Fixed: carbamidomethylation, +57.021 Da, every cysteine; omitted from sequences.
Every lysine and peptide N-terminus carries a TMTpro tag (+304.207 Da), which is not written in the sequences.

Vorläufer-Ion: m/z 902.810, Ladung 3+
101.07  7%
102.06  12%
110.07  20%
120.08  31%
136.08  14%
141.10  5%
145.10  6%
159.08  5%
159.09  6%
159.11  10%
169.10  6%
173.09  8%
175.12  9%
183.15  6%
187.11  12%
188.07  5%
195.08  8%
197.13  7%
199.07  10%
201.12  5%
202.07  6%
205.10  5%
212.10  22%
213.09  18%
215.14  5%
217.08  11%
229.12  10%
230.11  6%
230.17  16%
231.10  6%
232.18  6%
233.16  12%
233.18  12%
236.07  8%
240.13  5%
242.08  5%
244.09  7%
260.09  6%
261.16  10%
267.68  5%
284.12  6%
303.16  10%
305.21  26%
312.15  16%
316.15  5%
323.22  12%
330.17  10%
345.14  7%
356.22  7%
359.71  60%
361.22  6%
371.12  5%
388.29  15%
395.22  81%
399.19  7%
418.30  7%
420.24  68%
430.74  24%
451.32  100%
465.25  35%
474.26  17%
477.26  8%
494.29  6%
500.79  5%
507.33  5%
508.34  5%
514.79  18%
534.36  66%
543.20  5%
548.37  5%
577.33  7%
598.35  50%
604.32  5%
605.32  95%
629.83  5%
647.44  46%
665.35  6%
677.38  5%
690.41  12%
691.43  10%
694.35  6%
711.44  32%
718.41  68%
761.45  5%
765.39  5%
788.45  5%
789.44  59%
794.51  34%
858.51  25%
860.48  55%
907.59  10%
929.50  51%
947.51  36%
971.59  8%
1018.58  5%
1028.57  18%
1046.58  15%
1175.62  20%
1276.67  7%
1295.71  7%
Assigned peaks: 451.32 [y1]; 598.35 [y2]; 711.44 [y3]; 356.22 [y3++]; 858.51 [y4]; 971.59 [y5]; 420.24 [b1]; 477.26 [b2]; 605.32 [b3]; 718.41 [b4]; 789.44 [b5]; 860.48 [b6]; 947.51 [b7]; 1046.58 [b8]; 1175.62 [b9]; 1276.67 [b10]; 534.36 [y2-CH4SO]; 647.44 [y3-CH4SO]; 794.51 [y4-CH4SO]; 907.59 [y5-CH4SO]; 1295.71 [y9-CH4SO]; 929.50 [b7-H2O]; 1028.57 [b8-H2O]; 577.33 [a3]; 690.41 [a4]; 761.45 [a5]; 145.10 [internal TA-CO]; 159.08 [internal AS]; 159.11 [internal SV-CO]; 169.10 [internal SV-H2O]; 173.09 [internal TA]; 187.11 [internal SV]; 199.07 [internal SE-H2O]; 201.12 [internal VE-CO]; 212.10 [internal AAS-H2O]; 213.09 [internal ET-H2O]; 217.08 [internal SE]; 229.12 [internal VE]; 230.11 [internal AAS]; 231.10 [internal ET]; 233.16 [internal LF-CO]; 242.08 [internal GDS-H2O]; 244.09 [internal AGD]; 260.09 [internal GDS]; 261.16 [internal LF]; 312.15 [internal VET-H2O]; 316.15 [internal SVE]; 330.17 [internal VET]; 345.14 [internal TAGD]; 101.07 [imm Q]; 102.06 [imm E]; 120.08 [imm F]; 305.21 [tag ion]
Suggested sequence: N[Deamidated]GQLAASVETAGDSELFLM[Oxidation]K (prob. 99%)
Calculated mass: 2705.4079 Da | Share of listed intensity explained: 69% | Protein: Fascin (FSCN1, Q16658) | Residues: 360-379 | Observed mass: 2705.408 Da | Order not shown by the fragments: A11-E15

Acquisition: Organism(s): Homo sapiens. Recorded for this sample: strain: HEK293; material: cells; fraction: 8. Protease: trypsin. Acquisition details: instrument Q Exactive, fragmentation HCD.